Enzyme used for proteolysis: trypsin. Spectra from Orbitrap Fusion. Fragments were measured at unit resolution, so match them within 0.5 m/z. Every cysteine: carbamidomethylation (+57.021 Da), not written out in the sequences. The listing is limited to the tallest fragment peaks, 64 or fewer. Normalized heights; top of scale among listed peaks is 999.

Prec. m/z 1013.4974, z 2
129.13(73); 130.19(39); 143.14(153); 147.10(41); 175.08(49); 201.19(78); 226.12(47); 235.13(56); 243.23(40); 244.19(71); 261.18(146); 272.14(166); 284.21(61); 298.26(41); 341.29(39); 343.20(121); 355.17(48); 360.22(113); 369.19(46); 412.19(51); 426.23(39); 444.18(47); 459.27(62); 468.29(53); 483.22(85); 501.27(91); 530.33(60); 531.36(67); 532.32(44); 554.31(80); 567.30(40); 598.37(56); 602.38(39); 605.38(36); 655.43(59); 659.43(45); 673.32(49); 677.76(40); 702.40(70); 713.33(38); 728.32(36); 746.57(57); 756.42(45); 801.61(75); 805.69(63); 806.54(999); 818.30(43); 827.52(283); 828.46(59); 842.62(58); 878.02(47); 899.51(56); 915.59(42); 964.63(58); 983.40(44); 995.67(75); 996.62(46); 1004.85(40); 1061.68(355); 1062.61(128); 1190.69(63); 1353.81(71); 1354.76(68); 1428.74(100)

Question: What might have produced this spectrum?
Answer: {"AAEATGATYEPHPAEAVVNK": "99%"}

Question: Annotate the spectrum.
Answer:
147.10  y1
261.18  y2
360.22  y3
459.27  y4
530.33  y5
659.43  y6
827.52  y8
964.63  y9
1061.68  y10
531.36  y10++
1190.69  y11
1353.81  y12
842.62  y16++
878.02  y17++
143.14  b2
272.14  b3
343.20  b4
444.18  b5
501.27  b6
673.32  b8
129.13  y1-H2O
243.23  y2-H2O
426.23  b5-H2O
483.22  b6-H2O
554.31  b7-H2O
655.43  b8-H2O
828.46  y8 13C
1354.76  y12 13C